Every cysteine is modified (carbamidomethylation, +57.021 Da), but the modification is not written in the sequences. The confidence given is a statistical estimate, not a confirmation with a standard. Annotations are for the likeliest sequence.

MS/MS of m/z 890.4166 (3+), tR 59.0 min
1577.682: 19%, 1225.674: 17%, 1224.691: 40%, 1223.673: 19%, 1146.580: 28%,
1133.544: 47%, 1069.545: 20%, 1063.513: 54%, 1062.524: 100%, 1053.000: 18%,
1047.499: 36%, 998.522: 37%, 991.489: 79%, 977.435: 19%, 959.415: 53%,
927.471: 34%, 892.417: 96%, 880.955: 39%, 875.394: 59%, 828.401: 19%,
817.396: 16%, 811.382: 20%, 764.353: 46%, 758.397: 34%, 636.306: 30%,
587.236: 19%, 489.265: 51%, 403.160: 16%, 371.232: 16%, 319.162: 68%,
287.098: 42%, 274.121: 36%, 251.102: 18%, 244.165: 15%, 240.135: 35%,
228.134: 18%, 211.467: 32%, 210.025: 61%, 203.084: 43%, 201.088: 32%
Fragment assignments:
y3: 319.162
y5: 489.265
y6: 636.306
y7: 764.353
y8: 892.417
y9: 991.489
y10: 1062.524
y11: 1133.544
b2: 203.084
b3: 274.121
b4: 403.160
b10: 977.435
y8-NH3: 875.394
y10-CH4SO: 998.522
b10-H2O: 959.415
int AE: 201.088
int VQ: 228.134
int GGGD: 287.098
Suggested sequence: AMAESDATTVIGGGDSAAAVQQM[Oxidation]GLGDK via the M+2 peak (0.90)
Modifications: oxidation on M23 | Chemical formula: C107H179N31O44S2 | Matched intensity: 59% | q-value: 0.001 | Precursor neutral mass: 2668.228 Da (M+2 peak) | Order not fixed by the main ion series: A1-M2, S5-V10, I11-A17, G24-L25, G26-K28

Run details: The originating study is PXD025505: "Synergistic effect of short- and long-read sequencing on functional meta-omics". The sample: organism: human gut metagenome; material: feces; clinical group: healthy; extract: protein fraction from sequential DNA/RNA/protein extraction, in-gel tryptic digest. The proteins had been digested by trypsin. Mass spectrometer used: Q Exactive HF.